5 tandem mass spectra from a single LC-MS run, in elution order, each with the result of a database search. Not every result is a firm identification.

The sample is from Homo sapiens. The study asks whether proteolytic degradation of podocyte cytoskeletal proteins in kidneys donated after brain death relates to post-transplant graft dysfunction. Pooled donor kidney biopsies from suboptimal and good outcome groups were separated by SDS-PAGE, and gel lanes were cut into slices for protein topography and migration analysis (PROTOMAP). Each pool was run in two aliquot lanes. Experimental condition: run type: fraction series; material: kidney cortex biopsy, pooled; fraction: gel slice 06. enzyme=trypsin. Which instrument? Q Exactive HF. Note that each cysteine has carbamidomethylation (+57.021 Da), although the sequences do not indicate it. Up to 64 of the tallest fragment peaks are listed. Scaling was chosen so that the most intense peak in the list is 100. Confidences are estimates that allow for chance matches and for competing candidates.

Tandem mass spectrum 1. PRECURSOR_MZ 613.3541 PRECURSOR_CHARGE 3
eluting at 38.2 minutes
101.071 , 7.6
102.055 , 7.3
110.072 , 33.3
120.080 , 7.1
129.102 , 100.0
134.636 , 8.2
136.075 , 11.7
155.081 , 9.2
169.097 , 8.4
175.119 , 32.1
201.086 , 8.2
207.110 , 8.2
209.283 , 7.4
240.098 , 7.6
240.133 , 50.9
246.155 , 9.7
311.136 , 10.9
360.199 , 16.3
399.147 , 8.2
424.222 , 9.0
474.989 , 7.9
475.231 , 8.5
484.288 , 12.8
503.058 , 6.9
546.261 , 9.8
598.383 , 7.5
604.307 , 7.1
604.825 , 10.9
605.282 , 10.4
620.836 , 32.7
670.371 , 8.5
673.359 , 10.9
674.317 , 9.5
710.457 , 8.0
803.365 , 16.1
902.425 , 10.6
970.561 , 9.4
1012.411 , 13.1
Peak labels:
- 175.119: y_1 +R
- 246.155: y_2 +A
- 360.199: y_3 +N
- 475.231: y_4 +N(deam)
- 546.261: y_5 +A
- 674.317: y_6 +Q
- 803.365: y_7 +E
- 902.425: y_8 +V
- 620.836: y_11^2 +PLK
- 670.371: y_12^2 +V
- 598.383: b_6
- 240.133: b_3-H2O
- 101.071: immonium Q
- 102.055: immonium E
Interpretation: GTVIKVPLKVEQAN(deam)NAR (0.95)
Chemical formula: C80H140N24O25 | Protein: Unconventional myosin-VI (MYO6, Q9UM54)

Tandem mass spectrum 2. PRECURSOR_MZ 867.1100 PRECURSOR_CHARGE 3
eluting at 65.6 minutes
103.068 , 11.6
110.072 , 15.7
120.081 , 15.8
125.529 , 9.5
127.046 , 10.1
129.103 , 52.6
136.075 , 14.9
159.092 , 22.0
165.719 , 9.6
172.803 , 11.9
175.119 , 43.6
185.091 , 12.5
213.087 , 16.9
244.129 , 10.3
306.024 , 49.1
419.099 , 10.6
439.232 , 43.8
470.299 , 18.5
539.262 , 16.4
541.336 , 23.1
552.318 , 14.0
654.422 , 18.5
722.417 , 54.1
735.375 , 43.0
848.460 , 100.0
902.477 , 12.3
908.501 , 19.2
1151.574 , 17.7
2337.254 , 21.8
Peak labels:
- 175.119: y_1 +R
- 439.232: y_3 +TY
- 552.318: y_4 +I
- 722.417: y_6 +GL
- 908.501: y_7 +W
- 1151.574: y_9 +EN
- 470.299: b_4
- 541.336: b_5 +A
- 654.422: b_6 +I
- 185.091: internal PD-CO
- 213.087: internal PD
- 244.129: internal DK
- 120.081: immonium F
- 136.075: immonium Y
- 159.092: immonium W
Interpretation: LDKIAIPDFGTGAM(ox)ENWGLITYR with an M+2 precursor (0.80); else LDKIAIP(ox)DFGTGAMENWGLITYR with an M+2 precursor (0.05)
These differ only in where the modification sits.
Protein: Glutamyl aminopeptidase (ENPEP, Q07075)

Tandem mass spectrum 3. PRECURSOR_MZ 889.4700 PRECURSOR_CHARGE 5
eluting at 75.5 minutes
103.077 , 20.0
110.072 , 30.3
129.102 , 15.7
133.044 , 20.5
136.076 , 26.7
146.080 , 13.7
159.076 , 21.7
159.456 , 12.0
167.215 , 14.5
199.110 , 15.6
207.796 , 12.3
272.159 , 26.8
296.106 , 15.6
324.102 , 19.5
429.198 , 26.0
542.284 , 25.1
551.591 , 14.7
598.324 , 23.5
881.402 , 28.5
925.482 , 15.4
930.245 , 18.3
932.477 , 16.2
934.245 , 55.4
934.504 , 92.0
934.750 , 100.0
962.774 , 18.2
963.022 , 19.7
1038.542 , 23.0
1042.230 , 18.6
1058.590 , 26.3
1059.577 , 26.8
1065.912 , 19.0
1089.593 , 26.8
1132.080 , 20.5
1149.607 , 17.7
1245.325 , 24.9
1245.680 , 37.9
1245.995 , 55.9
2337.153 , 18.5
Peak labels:
- 1058.590: y_10
- 598.324: y_11^2 +H
- 1038.542: y_19^2
- 1245.325: y_34^3
- 159.076: b_2 +TG
- 272.159: b_3 +L
- 110.072: immonium H
- 133.044: immonium C(cam)
- 136.076: immonium Y
Interpretation: TGLCYLPEELAALQKLEHLSVSHNNLTTLHGELSSLPSLR with an M+2 precursor (0.35); else TGLCYLPEELAALQKLEHLSVSHNN(deam)LTTLHGELSSLPSLR with an M+1 precursor (0.10); else TGLCYLPEELAALQKLEHLSVSHN(deam)NLTTLHGELSSLPSLR with an M+1 precursor (0.10)
The 1 Da shift has two readings: isotope or deamidation.

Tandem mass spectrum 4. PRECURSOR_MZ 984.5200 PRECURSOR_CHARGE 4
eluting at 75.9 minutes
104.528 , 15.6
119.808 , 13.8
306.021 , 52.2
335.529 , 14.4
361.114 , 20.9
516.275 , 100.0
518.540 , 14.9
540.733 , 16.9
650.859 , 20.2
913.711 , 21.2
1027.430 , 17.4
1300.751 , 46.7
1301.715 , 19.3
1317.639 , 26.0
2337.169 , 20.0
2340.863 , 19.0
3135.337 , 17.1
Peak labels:
- 516.275: y_5
- 1301.715: y_12
- 361.114: b_3 +EAC
Interpretation: EACITVAHLSTVLGNKFDHGAEAIVPTLFN(deam)LVPNSAK (0.30); else EACITVAHLSTVLGNKFDHGAEAIVPTLFNLVPNSAK with an M+1 precursor (0.25); else EACITVAHLSTVLGN(deam)KFDHGAEAIVPTLFNLVPNSAK (0.05)
The 1 Da shift has two readings: isotope or deamidation.

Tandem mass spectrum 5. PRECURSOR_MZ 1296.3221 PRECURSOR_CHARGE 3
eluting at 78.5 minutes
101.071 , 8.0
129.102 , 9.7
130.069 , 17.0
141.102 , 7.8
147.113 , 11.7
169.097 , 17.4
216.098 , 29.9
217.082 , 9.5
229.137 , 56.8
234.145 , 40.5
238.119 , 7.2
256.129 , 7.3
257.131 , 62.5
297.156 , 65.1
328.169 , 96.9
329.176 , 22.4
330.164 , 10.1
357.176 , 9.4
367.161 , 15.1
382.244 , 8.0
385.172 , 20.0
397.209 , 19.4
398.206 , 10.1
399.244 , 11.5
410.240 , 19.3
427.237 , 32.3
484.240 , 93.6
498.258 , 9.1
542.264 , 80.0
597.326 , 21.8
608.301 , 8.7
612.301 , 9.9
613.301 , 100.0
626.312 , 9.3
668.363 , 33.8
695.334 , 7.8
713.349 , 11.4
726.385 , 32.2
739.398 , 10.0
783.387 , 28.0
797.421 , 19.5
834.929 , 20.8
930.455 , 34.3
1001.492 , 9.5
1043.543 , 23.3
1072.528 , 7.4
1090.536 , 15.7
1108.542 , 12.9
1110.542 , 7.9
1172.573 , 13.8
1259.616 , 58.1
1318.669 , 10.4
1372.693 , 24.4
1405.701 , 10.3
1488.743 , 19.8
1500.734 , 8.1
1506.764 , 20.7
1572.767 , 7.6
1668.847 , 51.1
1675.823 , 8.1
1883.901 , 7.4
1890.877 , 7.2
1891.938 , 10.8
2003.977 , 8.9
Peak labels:
- 147.113: y_1 +K
- 234.145: y_2 +S
- 397.209: y_3 +Y
- 484.240: y_4 +S
- 597.326: y_5 +I
- 668.363: y_6 +A
- 783.387: y_7 +D
- 930.455: y_8 +F
- 1043.543: y_9 +L
- 1172.573: y_10 +E
- 1259.616: y_11 +S
- 1372.693: y_12 +I
- 1668.847: y_15 +PAQ
- 834.929: y_15^2
- 257.131: b_2 +(+26)-VM
- 328.169: b_3 +A
- 427.237: b_4 +V
- 542.264: b_5 +D
- 613.301: b_6 +A
- 726.385: b_7 +L
- 797.421: b_8 +A
- 1108.542: b_11 +SSH
- 1318.669: b_13 +PL
- 1405.701: b_14 +S
- 1506.764: b_15 +T
- 129.102: y_1-H2O
- 1572.767: y_30-NH3^2
- 1090.536: b_11-H2O
- 1488.743: b_15-H2O
- 229.137: a_2
- 399.244: a_4
- 141.102: internal PA-CO
- 169.097: internal PA
- 216.098: internal NT
- 217.082: internal SE
- 238.119: internal PAS-H2O
- 256.129: internal PAS
- 297.156: internal PAQ
- 330.164: internal SEI
- 357.176: internal EIN
- 385.172: internal PASE
- 398.206: internal TPAQ
- 410.240: internal PAQI
- 498.258: internal PASEI
- 612.301: internal PASEIN
- 626.312: internal PAQISE
- 101.071: immonium Q
Interpretation: (+26)-VMAVDALASSHPLSTPASEINTPAQISELFDAISYSK (0.90)
Protein: Aminopeptidase N (ANPEP, P15144)